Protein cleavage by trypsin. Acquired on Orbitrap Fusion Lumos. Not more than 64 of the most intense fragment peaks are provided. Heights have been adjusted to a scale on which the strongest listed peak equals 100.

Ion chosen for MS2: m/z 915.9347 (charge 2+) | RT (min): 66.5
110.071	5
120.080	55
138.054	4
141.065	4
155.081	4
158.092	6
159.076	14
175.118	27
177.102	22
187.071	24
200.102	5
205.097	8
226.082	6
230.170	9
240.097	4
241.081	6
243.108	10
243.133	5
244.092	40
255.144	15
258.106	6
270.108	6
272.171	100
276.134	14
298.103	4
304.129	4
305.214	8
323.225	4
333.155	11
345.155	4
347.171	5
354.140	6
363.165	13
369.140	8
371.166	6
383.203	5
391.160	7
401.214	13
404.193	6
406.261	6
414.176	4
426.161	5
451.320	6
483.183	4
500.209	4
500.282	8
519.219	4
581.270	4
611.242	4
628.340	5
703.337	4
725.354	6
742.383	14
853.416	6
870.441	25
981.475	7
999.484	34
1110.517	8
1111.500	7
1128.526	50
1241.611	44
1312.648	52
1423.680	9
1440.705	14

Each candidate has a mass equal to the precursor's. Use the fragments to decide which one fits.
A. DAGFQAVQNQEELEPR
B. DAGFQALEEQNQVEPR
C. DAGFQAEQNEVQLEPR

B, that is, DAGFQALEEQNQVEPR. b and y ions matched in the spectrum: 10 for A, 17 for B and 10 for C.

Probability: 0.99
Marked peaks:
| m/z | ion |
|---|---|
| 120.08 | Imm-F |
| 158.09 | y1-NH3 |
| 159.08 | a2 |
| 175.12 | y1 |
| 177.10 | int. GF-CO |
| 187.07 | b2 |
| 200.10 | int. QA |
| 205.10 | int. GF |
| 226.08 | b3-H2O |
| 240.10 | int. EQ-H2O |
| 243.11 | int. QN |
| 243.13 | int. LE |
| 244.09 | b3 |
| 255.14 | y2-NH3 |
| 258.11 | int. EQ |
| 272.17 | y2 |
| 276.13 | int. FQ |
| 333.16 | int. GFQ |
| 347.17 | int. FQA |
| 363.17 | a4 |
| 371.17 | int. QNQ |
| 383.20 | y3-H2O |
| 391.16 | b4 |
| 401.21 | y3 |
| 404.19 | int. AGFQ |
| 500.21 | int. EQNQ |
| 500.28 | y4 |
| 519.22 | b5 |
| 628.34 | y5 |
| 703.34 | b7 |
| 725.35 | y6-NH3 |
| 742.38 | y6 |
| 853.42 | y7-NH3 |
| 870.44 | y7 |
| 981.48 | y8-H2O |
| 999.48 | y8 |
| 1110.52 | y9-H2O |
| 1111.50 | y9-NH3 |
| 1128.53 | y9 |
| 1241.61 | y10 |
| 1312.65 | y11 |
| 1423.68 | y12-NH3 |
| 1440.71 | y12 |